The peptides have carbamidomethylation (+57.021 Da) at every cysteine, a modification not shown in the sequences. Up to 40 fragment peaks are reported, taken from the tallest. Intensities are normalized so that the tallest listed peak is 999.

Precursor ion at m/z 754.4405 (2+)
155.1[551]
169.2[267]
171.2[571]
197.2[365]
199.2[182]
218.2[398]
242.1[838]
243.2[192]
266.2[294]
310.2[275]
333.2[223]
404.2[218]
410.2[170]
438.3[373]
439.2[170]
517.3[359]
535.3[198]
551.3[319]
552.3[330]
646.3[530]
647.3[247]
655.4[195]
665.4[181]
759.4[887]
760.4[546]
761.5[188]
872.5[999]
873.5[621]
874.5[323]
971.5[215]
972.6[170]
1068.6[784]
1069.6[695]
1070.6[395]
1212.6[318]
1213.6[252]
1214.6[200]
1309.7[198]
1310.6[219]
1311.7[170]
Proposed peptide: VVPGSPVIIELADAK, confident, 99%
Calculated monoisotopic mass: 1506.8657 Da
Share of listed intensity explained: 55%
Source protein: Dihydrolipoyl dehydrogenase (Tery_3171, Q10ZM5)
Organism: Trichodesmium erythraeum
Precursor neutral mass: 1506.866 Da
Fragment assignments:
  171.2 a2
  199.2 b2
  218.2 y2
  333.2 y3
  404.2 y4
  517.3 y5
  535.3 y10++
  646.3 y6
  647.3 y6 M+1
  655.4 y13++
  759.4 y7
  760.4 y7 M+1
  872.5 y8
  873.5 y8 M+1
  971.5 y9
  972.6 y9 M+1
  1068.6 y10
  1212.6 y12
  1213.6 y12 M+1
  1309.7 y13

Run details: The sample was obtained from Trichodesmium erythraeum IMS101. The sample: strain: IMS101. The proteins had been digested by trypsin. Spectrometer: Orbitrap Fusion. Fragment masses are of low resolution, good to about 0.5 m/z.